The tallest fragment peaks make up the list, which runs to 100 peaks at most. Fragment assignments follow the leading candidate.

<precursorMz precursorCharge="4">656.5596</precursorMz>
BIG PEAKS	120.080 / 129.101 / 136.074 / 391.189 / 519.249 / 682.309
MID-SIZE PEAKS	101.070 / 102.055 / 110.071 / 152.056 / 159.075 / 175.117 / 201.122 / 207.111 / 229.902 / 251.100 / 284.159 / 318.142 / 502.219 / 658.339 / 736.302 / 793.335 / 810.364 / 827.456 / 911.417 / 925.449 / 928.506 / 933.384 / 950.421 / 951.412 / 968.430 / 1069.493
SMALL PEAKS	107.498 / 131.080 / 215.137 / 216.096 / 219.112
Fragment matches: 175.117 (y1) | 391.189 (y3) | 519.249 (y4) | 682.309 (y5) | 810.364 (y6) | 911.417 (y7) | 968.430 (y8) | 736.302 (b6) | 502.219 (y4-NH3) | 793.335 (y6-NH3) | 950.421 (y8-H2O) | 951.412 (y8-NH3) | 251.100 (a2) | 131.080 (int GT-CO) | 159.075 (int GT) | 201.122 (int LS) | 215.137 (int TI) | 216.096 (int QS) | 101.070 (Imm-Q) | 102.055 (Imm-E) | 120.080 (Imm-F) | 136.074 (Imm-Y)
Match: DYKEAEKDDLSFTIGTQYQSER, 0.90
Modified residues: none
Elemental formula: C113H171N29O43
Explained intensity: 71%
Bonds covered: 8 of 21
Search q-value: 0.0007
Species: Vibrio cholerae
Order taken from the database: D1-E6, K7-I14, S20-E21

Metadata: Source organism: Vibrio cholerae O1 biovar El Tor str. N16961. Recorded for this sample: material: cell lysate immunoprecipitate; genotype: wild type with SPA-tagged vcdP over-expression plasmid; treatment: anti-FLAG pull-down; medium: LB; time: mid-log phase. Proteins were proteolysed with trypsin. MS2 spectra: HCD, acquired on Q Exactive Plus.